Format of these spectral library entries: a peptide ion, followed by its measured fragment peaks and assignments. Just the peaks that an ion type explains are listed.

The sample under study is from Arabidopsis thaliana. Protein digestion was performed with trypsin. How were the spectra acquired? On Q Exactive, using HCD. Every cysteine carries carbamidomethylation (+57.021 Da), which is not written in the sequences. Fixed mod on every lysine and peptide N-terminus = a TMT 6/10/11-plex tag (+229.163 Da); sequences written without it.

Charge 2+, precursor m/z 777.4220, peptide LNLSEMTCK
230.169	100	tag ion
315.258	14	a1
343.252	22	b1
376.274	16	y1
457.296	20	b2
536.308	6	y2
542.382	9	a3
570.378	7	b3
637.352	7	y3
657.405	6	b4
786.449	10	b5
P(correct): 99%